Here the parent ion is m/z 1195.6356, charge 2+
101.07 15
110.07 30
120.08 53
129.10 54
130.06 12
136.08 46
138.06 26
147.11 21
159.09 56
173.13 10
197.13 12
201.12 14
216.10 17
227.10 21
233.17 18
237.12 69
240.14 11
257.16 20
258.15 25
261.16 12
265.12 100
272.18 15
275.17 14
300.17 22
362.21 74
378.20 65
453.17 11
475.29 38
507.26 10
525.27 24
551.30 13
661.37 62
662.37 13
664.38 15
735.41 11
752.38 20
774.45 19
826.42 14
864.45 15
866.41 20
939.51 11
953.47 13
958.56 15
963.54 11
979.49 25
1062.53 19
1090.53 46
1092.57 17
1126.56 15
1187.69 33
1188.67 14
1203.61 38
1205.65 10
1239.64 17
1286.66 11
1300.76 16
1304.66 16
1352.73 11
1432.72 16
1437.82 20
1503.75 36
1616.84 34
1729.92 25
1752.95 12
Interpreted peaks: y(1) +K 147.11; y(2) +Q 275.17; y(3) +S 362.21; y(4) +L 475.29; y(5) +W 661.37; y(6) +I 774.45; y(10) 1187.69; y(11) +I 1300.76; y(12) +H 1437.82; b(2) +TY 265.12; b(3) +I 378.20; b(4) +F 525.27; b(8) 953.47; b(9) +H 1090.53; b(10) +I 1203.61; b(11) +T 1304.66; b(12) +Q 1432.72; b(13) +A 1503.75; b(13)++ 752.38; b(14) +L 1616.84; b(15) +I 1729.92; y(1)-H2O 129.10; y(2)-H2O 257.16; y(2)-NH3 258.15; b(4)-H2O 507.26; a(2) 237.12; a(9) 1062.53; LS-CO internal 173.13; LS internal 201.12; SQ internal 216.10; IF-CO internal 233.17; IF internal 261.16; IW-CO internal 272.18; IW internal 300.17; DEAH internal 453.17; immonium Q 101.07; immonium H 110.07; immonium F 120.08; immonium Y 136.08; immonium W 159.09
Assignment: TYIFIDEAHITQALIWLSQK
Certainty: almost certain, 99%
Mods: none | Precursor mass error: -4.8 ppm | Matched intensity: 78% | Cleavages seen: 15 of 19 | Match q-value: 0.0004 | From protein: Alpha-2-macroglobulin (LOC113922167, A0A6J2D0A8) | Protein positions: 1055-1074 | Stretches of unproven order: T1-Y2, I5-A8

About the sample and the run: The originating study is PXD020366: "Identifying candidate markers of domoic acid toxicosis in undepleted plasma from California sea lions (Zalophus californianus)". The sample was prepared from Zalophus californianus. Plasma diluted, reduced (DTT), alkylated (chloroacetamide), LysC/trypsin digested, C18 spin-column cleanup; nanoLC C18 65 min gradient on Orbitrap Fusion Lumos, positive mode, data-dependent HCD, high-resolution MS1 and MS2, label-free MS1 quantification. Conditions of this sample: material: plasma, undepleted. enzyme=trypsin. Data acquired on Orbitrap Fusion Lumos.